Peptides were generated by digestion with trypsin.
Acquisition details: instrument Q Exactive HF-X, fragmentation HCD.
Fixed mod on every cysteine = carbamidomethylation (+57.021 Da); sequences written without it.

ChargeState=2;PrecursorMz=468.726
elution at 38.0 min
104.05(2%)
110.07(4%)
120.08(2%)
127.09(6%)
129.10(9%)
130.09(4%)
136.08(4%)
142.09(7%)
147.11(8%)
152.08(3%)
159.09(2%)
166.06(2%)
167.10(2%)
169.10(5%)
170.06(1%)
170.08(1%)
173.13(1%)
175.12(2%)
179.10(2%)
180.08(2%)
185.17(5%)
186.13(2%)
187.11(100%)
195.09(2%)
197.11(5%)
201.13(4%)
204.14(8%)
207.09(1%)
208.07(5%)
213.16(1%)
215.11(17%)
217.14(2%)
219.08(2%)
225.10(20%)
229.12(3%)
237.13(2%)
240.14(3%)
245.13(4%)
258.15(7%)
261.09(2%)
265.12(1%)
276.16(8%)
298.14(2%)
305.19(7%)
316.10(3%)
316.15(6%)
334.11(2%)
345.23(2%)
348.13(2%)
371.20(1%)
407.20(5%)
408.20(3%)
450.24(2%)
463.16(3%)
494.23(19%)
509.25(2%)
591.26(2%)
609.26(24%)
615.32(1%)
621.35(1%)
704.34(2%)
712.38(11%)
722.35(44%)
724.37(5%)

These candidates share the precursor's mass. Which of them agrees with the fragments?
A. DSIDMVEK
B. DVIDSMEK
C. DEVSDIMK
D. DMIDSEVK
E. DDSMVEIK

B: DVIDSMEK. In terms of matched b and y ions, the counts are 3 for A, 7 for B, 1 for C, 1 for D and 1 for E.

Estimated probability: 99%
Interpreted peaks:
a2 187.11
y6 722.35
y5 609.26
y4 494.23
b2 215.11
y1-H2O 129.10
y1 147.11
y2 276.16
y2-H2O 258.15
internal IDS 316.15
internal VI-CO 185.17
y3 407.20
y1-NH3 130.09
internal ID-CO 201.13
internal ID 229.12
internal DSME 463.16
internal DSM-H2O 316.10
Imm-M 104.05
internal IDS-H2O 298.14
internal ME 261.09
internal SM 219.08
y6-H2O 704.34
internal DSM 334.11
internal SME 348.13
y5-H2O 591.26
internal VI 213.16